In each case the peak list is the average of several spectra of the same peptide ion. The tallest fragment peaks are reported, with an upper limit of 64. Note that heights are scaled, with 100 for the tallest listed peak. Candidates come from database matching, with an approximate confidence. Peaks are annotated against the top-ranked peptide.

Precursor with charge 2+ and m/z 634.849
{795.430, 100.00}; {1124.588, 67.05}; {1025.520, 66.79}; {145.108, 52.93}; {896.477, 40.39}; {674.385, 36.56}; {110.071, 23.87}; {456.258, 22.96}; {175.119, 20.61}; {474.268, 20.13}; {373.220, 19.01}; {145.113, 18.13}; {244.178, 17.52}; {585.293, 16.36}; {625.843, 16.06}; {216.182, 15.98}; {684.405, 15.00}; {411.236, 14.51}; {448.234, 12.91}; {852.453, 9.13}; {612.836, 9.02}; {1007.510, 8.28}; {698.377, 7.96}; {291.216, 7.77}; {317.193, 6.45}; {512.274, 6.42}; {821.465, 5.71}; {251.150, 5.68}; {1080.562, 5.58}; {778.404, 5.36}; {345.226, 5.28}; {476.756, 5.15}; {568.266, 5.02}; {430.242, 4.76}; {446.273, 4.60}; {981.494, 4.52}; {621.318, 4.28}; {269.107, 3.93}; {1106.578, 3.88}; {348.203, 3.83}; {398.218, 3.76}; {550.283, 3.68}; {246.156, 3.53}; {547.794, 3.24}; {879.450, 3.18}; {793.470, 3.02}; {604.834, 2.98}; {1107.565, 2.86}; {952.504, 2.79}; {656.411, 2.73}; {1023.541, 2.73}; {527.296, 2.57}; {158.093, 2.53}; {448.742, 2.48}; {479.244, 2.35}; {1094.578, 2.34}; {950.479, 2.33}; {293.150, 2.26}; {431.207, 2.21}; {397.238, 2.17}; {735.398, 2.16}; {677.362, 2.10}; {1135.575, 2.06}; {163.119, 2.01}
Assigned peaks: 175.12: y1 +R, 246.16: y2 +A, 317.19: y3 +A, 448.23: y4 +M, 585.29: y5 +H, 293.15: y5(2+), 698.38: y6 +L, 795.43: y7 +P, 398.22: y7(2+), 896.48: y8 +T, 448.74: y8(2+), 1025.52: y9 +E, 244.18: b1 +[iTRAQ4plex]-V, 373.22: b2 +E, 474.27: b3 +T, 684.41: b5 +PL, 821.47: b6 +H, 411.24: b6(2+), 952.50: b7 +M, 476.76: b7(2+), 1023.54: b8 +A, 512.27: b8(2+), 1094.58: b9 +A, 547.79: b9(2+), 158.09: y1-NH3, 431.21: y4-NH3, 568.27: y5-NH3, 778.40: y7-NH3, 879.45: y8-NH3, 1007.51: y9-H2O, 456.26: b3-H2O, 216.18: a1, 345.23: a2, 446.27: a3, 656.41: a5, 793.47: a6, 625.84: p-H2O(2+), 251.15: int LH, 269.11: int HM, 348.20: int PLH, 479.24: int PLHM, 550.28: int PLHMA, 621.32: int PLHMAA, 110.07: immonium H, 145.11: whole tag
Top candidate: [iTRAQ4plex]-VETPLHMAAR (99%)
Molecular formula: C52[13C]3H93N16[15N]O15S
Monoisotopic mass: 1267.6829 Da
Bond coverage: 9 of 9

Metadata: Organism(s): Plasmodium falciparum. Spectra were acquired by HCD fragmentation.